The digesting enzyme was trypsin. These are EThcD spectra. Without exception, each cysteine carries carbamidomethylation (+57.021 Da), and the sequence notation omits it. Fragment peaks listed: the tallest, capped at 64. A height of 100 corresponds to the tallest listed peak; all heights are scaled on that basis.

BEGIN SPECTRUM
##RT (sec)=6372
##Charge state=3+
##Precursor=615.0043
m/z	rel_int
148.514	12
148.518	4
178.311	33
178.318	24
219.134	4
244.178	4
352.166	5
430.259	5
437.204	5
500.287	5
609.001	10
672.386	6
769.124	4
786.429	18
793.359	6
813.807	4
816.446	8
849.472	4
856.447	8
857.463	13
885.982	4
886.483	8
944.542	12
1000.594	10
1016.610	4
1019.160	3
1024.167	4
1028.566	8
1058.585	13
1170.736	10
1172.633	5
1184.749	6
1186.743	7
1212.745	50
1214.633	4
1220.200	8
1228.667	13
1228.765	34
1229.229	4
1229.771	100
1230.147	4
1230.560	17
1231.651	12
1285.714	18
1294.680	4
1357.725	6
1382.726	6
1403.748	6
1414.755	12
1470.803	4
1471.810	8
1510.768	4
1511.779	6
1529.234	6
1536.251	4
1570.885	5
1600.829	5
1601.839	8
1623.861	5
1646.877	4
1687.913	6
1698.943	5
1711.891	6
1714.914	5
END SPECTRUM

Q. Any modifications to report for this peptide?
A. No, nothing to report.

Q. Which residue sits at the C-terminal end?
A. K, that is, lysine.

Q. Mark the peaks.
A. z2 at 244.178; z3 at 430.259; parent-H2O+++ at 609.001; z5 at 672.386; z6 at 786.429; c7 at 816.446; z14++ at 849.472; c14++ at 857.463; c8 at 944.542; z8 at 1028.566; c9 at 1058.585; c10 at 1172.633; c11 at 1285.714; z11 at 1357.725; c12 at 1414.755; z12 at 1470.803; z12+H at 1471.810; z13+H at 1570.885; c13 at 1600.829; c13 isotope at 1601.839; z14+H at 1698.943

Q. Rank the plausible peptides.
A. EQVLETVKNNIEWLK
Reliability: high
Next best: none in contention